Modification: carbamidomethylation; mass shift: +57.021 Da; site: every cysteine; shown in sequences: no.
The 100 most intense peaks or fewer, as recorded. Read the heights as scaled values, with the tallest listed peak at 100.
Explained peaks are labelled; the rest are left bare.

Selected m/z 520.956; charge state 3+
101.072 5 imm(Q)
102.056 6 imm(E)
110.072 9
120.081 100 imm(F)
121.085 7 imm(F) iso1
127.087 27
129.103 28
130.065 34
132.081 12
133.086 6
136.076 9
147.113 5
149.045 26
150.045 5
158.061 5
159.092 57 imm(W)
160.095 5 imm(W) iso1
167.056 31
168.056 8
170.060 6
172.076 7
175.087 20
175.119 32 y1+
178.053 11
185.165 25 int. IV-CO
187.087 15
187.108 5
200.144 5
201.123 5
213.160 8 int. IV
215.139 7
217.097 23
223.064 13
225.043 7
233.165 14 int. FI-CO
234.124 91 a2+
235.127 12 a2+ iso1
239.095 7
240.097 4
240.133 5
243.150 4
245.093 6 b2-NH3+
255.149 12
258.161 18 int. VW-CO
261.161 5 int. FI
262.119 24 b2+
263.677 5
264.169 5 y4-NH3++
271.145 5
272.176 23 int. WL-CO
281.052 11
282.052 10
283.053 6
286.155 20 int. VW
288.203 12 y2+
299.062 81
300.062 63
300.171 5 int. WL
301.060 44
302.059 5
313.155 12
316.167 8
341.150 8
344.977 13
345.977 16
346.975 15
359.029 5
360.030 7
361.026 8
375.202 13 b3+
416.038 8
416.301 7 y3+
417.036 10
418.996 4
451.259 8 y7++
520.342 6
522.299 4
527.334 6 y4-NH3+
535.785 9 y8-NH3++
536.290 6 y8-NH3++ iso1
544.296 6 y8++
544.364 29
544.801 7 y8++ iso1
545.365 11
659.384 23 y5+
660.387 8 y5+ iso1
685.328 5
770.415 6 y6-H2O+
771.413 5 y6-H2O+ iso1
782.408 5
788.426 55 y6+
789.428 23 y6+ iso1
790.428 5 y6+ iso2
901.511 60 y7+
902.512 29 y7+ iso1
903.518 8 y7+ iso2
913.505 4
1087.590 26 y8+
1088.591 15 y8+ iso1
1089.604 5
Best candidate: NFIVWLEDQKIR
Reliability: firm
Monoisotopic mass: 1559.8460 Da; Matched intensity: 51%; Species: Homo sapiens; Measured neutral mass: 1559.846 Da

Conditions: The biological material was derived from Homo sapiens. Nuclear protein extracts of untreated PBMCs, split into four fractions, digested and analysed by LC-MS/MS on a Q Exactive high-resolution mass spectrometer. The sample: material: peripheral blood mononuclear cells; treatment: untreated control; extract: nuclear proteins; method: Q Exactive LC-MS/MS. The protease here was trypsin. The spectra were recorded with HCD fragmentation.